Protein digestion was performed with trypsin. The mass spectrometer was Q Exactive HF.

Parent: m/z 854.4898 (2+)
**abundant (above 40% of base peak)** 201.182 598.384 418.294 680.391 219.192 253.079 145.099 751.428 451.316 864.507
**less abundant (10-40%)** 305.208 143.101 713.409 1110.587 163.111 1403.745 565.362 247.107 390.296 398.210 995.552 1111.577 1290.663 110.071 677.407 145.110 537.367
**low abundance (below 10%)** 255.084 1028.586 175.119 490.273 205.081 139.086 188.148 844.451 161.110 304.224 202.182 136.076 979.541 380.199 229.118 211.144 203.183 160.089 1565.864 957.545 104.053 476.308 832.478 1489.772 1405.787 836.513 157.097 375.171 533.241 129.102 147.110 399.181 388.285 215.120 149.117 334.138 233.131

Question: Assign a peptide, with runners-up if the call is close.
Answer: [iTRAQ8plex]-LFDAIMN[Deamidated]FK[iTRAQ8plex]
Reliability: firm, 99%

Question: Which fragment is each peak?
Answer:
imm(M): 104.053
int FDA: 334.138
a_1: 390.296
b_1: 418.294
y_1: 451.316
a_2: 537.367
b_2: 565.362
y_2: 598.384
b_3: 680.391
y_3: 713.409
b_4: 751.428
a_5: 836.513
y_4: 844.451
b_5: 864.507
y_5: 957.545
b_6: 995.552
y_6: 1028.586
b_7: 1110.587
y_8: 1290.663

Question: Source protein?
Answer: Elongation factor 2 (C7M84_017234, A0A423SKS4), residues 288 to 296 (shared; other genes: 2).

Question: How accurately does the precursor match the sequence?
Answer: From the calculated m/z, 854.4836, an error of +7.2 ppm follows.

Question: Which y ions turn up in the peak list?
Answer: y1, y2, y3, y4, y5, y6 and y8.

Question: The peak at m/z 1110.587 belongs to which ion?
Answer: You are looking at b_7 at m/z 1110.587, which corresponds to the first 7 residues (LFDAIMN), charge 1+.